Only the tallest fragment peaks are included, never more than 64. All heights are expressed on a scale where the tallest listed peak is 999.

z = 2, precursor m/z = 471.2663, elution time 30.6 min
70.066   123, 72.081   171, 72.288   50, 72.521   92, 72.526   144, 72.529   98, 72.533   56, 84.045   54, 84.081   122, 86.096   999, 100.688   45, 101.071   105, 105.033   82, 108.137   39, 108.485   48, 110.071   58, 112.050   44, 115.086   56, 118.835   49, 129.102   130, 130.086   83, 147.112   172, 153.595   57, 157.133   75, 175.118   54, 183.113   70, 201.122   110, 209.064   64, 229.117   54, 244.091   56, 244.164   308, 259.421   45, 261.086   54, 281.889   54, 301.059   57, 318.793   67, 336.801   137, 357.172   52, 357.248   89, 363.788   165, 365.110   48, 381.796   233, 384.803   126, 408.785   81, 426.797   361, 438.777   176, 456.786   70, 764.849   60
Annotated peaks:
y1+ +K 147.112
y2+ +P 244.164
y3+ +L 357.248
b2+ +LD 229.117
b3+ +Q 357.172
y1-H2O+ 129.102
y1-NH3+ 130.086
a2+ 201.122
imm. P 70.066
imm. V 72.081
imm. E-H2O 84.045
imm. K-NH3 84.081
imm. L/I 86.096
imm. Q 101.071
Rank 1: LDQEVLPK
Assignment confidence: fairly confident, 95%
Not ruled out: none in contention
Modifications: none | Chemical formula: C42H72N10O14 | Calculated mass: 940.5229 Da | Precursor mass error: -5.2 ppm | Share of listed intensity explained: 46% | Bond coverage: 5 of 7 | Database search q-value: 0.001 | Species: Nitrospira moscoviensis | Measured neutral mass: 940.518 Da | Order not shown by the fragments: L1-D2, E4-V5

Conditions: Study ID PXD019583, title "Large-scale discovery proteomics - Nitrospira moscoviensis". Sample species: Nitrospira moscoviensis. The peptides come from proteins digested with trypsin. Which instrument? Q Exactive.